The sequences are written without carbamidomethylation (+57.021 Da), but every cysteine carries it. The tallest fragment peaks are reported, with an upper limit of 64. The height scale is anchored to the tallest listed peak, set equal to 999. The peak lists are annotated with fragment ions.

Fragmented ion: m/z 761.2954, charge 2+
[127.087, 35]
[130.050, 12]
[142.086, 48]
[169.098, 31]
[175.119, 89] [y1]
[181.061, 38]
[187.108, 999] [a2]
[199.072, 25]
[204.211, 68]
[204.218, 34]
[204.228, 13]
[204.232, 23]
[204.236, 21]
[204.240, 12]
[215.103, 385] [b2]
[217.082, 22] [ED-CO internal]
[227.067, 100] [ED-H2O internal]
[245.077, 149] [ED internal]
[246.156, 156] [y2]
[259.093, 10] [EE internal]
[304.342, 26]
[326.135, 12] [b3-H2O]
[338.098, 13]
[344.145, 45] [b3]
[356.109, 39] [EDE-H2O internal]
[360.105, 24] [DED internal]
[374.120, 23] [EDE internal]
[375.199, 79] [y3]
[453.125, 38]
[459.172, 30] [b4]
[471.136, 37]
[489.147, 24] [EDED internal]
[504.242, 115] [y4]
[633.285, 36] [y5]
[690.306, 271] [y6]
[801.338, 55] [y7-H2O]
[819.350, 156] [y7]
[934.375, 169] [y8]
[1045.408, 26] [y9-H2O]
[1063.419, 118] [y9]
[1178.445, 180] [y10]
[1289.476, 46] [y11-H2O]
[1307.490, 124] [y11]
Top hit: DVEDEDEGEEEAR
P(correct): 99%
Chemical formula: C58H88N16O32
Calculated mass: 1520.5751 Da
Precursor error: +0.8 ppm
Bond coverage: 11 of 12
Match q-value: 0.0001
Observed mass: 1520.576 Da

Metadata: The proteins underwent trypsin digestion. Mass spectrometer: Q Exactive.